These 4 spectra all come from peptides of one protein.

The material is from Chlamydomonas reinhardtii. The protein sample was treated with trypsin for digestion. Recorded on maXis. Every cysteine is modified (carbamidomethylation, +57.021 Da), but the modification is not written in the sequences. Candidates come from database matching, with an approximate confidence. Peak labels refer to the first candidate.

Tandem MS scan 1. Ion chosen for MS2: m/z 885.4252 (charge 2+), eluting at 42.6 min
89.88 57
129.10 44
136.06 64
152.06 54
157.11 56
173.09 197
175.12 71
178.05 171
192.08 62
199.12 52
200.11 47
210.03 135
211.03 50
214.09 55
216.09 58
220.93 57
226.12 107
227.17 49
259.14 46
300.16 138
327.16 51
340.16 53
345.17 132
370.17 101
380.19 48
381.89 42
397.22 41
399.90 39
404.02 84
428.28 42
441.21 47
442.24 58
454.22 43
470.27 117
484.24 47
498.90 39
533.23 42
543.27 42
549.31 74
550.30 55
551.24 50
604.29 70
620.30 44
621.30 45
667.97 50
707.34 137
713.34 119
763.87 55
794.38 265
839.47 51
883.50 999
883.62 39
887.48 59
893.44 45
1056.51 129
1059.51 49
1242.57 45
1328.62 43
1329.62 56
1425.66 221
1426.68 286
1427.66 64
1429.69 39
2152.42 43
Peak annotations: y1 at 175.12, y6 at 620.30, y7 at 707.34, y8 at 794.38, y9 at 893.44, y10 at 1056.51, y12^2 at 621.30, y13 at 1328.62, y14 at 1425.66, y14^2 at 713.34, y15^2 at 763.87, b2 at 173.09, b4 at 345.17, y1-H2O at 157.11, b3-H2O at 226.12, b4-H2O at 327.16, int PSGQ at 370.17, y13 M+1 at 1329.62
Interpretation: ATATPSGQYVSSPYGAGR
Reliability: confident, 99%

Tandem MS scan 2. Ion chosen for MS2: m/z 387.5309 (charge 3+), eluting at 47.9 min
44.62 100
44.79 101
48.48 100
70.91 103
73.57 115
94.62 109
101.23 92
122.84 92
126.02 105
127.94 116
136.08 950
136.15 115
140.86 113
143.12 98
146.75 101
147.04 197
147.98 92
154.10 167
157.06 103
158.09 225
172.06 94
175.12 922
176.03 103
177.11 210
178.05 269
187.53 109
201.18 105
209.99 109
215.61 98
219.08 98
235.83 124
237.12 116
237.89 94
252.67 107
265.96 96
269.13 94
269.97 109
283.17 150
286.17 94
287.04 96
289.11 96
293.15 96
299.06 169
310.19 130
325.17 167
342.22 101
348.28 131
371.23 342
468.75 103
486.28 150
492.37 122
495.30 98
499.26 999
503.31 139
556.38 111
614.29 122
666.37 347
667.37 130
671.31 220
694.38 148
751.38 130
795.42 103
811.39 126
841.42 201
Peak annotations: y1 at 175.12, y4 at 614.29, y5 at 671.31, y8^2 at 499.26, y1-NH3 at 158.09, imm(Y) at 136.08
Interpretation: YGLRGFYER
Reliability: confident, 99%

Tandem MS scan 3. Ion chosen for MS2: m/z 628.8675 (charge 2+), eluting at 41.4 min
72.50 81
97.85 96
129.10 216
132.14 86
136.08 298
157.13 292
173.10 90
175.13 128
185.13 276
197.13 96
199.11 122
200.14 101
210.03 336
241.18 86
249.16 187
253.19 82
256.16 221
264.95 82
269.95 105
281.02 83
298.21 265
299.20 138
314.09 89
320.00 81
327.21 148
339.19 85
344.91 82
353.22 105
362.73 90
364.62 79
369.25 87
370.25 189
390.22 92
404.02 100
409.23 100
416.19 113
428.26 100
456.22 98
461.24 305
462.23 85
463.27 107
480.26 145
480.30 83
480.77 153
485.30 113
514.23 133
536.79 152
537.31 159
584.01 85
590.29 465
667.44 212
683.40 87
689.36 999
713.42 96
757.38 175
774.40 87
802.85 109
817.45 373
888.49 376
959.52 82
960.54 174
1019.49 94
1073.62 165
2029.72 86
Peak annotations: y5 at 461.24, y6 at 590.29, y7 at 689.36, y8 at 817.45, y8^2 at 409.23, y9 at 888.49, y10 at 959.52, y10^2 at 480.26, b2 at 185.13, b3 at 298.21, b4 at 369.25, b7 at 667.44, a2 at 157.13, int AKV at 299.20
Interpretation: ALLAAKVEAGSAR
Reliability: confident, 99%

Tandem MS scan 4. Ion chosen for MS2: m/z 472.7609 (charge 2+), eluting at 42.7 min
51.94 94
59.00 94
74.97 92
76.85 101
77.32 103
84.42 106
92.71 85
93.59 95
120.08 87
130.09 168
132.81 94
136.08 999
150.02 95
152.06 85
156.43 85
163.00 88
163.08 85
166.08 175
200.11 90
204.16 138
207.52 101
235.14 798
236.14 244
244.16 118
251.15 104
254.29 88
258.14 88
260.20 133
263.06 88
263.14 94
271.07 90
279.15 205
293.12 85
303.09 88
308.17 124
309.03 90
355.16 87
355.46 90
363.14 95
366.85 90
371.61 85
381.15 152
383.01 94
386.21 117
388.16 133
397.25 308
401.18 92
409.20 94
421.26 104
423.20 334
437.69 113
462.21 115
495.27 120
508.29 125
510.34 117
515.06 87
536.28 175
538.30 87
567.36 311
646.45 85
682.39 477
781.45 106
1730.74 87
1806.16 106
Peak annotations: y2 at 260.20, y3 at 397.25, y4 at 510.34, y5 at 567.36, y6 at 682.39, y7 at 781.45, b2 at 263.14, y1-NH3 at 130.09, a2 at 235.14, int GIHL at 421.26, int DGIH at 423.20, imm(Y) at 136.08, a2 M+1 at 236.14
Interpretation: YVDGIHLK
Reliability: confident, 99%

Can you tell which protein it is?
Phosphofructokinase domain-containing protein (CHLRE_06g262900v5, A8HX70).

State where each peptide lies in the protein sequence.
ATATPSGQYVSSPYGAGR (55-72), YGLRGFYER (214-222), YVDGIHLK (233-240), ALLAAKVEAGSAR (327-339).

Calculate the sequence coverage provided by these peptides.
The peptides include 48 of the 529 residues of the protein (9%).